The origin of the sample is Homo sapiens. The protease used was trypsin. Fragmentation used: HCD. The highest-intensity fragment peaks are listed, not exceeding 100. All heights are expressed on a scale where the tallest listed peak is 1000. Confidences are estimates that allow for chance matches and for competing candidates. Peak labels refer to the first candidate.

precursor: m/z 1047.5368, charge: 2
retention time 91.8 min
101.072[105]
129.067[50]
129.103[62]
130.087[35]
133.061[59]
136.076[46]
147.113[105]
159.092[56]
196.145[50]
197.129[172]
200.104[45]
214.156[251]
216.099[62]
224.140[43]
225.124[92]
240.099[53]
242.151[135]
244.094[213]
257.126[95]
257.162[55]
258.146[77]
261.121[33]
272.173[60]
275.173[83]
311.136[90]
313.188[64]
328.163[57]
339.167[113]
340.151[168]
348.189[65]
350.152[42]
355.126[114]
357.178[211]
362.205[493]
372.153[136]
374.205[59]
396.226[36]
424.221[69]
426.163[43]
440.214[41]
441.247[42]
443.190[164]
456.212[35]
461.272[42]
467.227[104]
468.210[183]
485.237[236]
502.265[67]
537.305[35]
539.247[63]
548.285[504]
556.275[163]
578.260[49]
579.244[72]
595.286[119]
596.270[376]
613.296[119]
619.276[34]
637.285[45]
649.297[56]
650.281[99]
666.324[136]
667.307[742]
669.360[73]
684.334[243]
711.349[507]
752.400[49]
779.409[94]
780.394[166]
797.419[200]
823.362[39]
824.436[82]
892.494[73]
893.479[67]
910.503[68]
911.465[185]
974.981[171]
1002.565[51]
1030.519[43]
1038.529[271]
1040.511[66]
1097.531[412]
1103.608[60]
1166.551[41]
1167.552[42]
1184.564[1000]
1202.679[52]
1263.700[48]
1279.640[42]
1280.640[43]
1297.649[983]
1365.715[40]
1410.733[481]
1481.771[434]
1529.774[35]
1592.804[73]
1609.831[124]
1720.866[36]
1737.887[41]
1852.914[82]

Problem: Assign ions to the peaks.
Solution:
1184.564 y10
1297.649 y11
667.307 b6-NH3
711.349 y5
548.285 y4
362.205 y3
1410.733 y12
1481.771 y13
1097.531 y9
596.270 b5-NH3
1038.529 p-H2O 2+
214.156 a2
684.334 b6
485.237 b4
244.094 internal-DQ
357.178 b3
797.419 b7
911.465 y7
468.210 b4-NH3
974.981 y17-NH3 2+
340.151 b3-NH3
780.394 b7-NH3
443.190 internal-DQQA
372.153 internal-DQQ
666.324 b6-H2O
242.151 b2
1609.831 y14
595.286 b5-H2O
613.296 b5
339.167 b3-H2O
101.072 a1
147.113 y1
467.227 b4-H2O
257.126 internal-QQ
779.409 b7-H2O
225.124 b2-NH3
275.173 y2
824.436 y6
1852.914 y16
258.146 y2-NH3
1592.804 y14-NH3
892.494 b8-H2O
910.503 b8
893.479 b8-NH3
1040.511 y8
313.188 internal-QAI
216.099 internal-SQ
129.103 y1-H2O
328.163 internal-QQA
159.092 Imm-W
257.162 y2-H2O
136.076 Imm-Y
200.104 internal-QA
224.140 b2-H2O
1280.640 y11-H2O M+1
441.247 internal-QQAI
350.152 internal-YW
1279.640 y11-H2O
1737.887 y15
1365.715 b13-H2O
1720.866 y15-NH3
130.087 y1-NH3

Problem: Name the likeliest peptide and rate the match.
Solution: {"QLDQQAIISGESIYWSQK": 0.99}

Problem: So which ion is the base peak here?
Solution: m/z: 1184.564 | Ion: y10 | Description: the last 10 residues (SGESIYWSQK), charge 1+

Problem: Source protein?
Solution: Alpha-2-macroglobulin-like protein 1 (A2ML1, A8K2U0), residues 1159 to 1176.

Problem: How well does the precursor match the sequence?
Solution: The error is +7.7 ppm, given a calculated m/z of 1047.5287.

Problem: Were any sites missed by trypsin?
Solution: There are none.